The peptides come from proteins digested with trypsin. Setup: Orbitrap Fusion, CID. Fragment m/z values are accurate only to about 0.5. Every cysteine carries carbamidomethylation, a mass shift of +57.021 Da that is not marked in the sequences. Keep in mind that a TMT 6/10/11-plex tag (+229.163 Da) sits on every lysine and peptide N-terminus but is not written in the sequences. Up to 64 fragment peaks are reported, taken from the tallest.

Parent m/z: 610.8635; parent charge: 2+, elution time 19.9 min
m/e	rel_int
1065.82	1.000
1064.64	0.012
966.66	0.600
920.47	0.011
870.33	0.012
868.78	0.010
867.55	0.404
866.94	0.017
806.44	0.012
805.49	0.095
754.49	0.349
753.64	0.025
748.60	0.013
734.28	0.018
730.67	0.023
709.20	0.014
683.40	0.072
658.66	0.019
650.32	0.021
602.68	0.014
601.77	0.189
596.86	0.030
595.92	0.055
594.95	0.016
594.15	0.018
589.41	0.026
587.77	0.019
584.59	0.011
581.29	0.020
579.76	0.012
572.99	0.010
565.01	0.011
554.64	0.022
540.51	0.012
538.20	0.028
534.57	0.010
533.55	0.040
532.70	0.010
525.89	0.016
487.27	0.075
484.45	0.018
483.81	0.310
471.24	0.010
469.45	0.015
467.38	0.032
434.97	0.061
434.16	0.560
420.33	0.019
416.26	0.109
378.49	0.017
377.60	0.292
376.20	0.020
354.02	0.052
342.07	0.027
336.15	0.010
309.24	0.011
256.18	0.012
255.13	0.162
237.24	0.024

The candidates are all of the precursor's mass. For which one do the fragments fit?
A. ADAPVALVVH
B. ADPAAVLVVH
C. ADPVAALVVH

A

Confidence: 99%
Labelled peaks: 237.24: y(2)-18 | 255.13: y(2) | 416.26: b(2) | 467.38: y(4) | 487.27: b(3) | 601.77: precursor-18^2 | 683.40: b(5) | 754.49: b(6) | 805.49: y(8) | 806.44: y(8) M+1 | 867.55: b(7) | 966.66: b(8) | 1065.82: b(9)